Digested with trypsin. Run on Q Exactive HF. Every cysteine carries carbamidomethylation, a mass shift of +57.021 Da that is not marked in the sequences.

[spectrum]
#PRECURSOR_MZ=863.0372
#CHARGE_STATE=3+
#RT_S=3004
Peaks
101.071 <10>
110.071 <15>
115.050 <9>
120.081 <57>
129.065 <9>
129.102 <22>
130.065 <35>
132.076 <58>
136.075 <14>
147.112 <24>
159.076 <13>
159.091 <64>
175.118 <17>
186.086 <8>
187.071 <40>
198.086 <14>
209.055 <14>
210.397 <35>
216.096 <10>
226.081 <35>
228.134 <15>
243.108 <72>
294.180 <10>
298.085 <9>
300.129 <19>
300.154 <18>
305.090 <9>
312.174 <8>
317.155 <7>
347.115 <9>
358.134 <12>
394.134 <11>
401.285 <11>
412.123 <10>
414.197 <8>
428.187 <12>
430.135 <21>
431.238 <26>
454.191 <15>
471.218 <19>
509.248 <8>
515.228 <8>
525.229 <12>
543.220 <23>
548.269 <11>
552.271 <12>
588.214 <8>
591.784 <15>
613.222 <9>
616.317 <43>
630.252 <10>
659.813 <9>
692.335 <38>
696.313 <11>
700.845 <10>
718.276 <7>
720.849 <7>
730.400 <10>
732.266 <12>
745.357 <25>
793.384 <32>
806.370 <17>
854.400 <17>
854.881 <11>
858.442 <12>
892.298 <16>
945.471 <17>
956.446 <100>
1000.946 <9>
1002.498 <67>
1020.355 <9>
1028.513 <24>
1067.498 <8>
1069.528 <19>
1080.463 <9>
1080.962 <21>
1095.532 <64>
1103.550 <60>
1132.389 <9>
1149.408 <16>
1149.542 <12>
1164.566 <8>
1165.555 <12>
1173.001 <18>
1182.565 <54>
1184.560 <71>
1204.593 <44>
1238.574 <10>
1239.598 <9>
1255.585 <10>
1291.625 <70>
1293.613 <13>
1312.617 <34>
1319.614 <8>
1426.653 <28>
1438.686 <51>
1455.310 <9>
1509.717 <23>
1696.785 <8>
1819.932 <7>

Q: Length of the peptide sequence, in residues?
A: 23 amino acid residues.

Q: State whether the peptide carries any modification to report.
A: No, nothing to report.

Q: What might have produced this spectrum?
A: NQGQCGSCWAFSTTGSLEGQHFK
How sure: 99%

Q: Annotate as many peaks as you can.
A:
147.112 y1
294.180 y2
431.238 y3
616.317 y5
745.357 y6
858.442 y7
945.471 y8
1002.498 y9
1103.550 y10
552.271 y10++
1204.593 y11
1291.625 y12
1438.686 y13
1509.717 y14
1080.463 y19++
1173.001 y21++
243.108 b2
300.129 b3
428.187 b4
588.214 b5
732.266 b7
892.298 b8
1149.408 b10
129.102 y1-H2O
300.154 y5-NH3++
226.081 b2-NH3
1132.389 b10-NH3
159.076 internal TG
186.086 internal QG
187.071 internal EG
305.090 internal CGS
347.115 internal CW
101.071 Imm-Q
110.071 Imm-H
120.081 Imm-F
159.091 Imm-W
1080.962 y19++ 13C

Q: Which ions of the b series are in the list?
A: b2, b3, b4, b5, b7, b8 and b10.

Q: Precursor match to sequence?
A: By calculation the m/z is 863.0411, which means an error of -4.6 ppm.

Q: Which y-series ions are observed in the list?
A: y1, y2, y3, y5, y6, y7, y8, y9, y10, y11, y12, y13, y14, y19 and y21.

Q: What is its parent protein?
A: Cathepsin L1-like (LOC116295158, A0A6P8I1L2, Actinia tenebrosa), residues 132 to 154.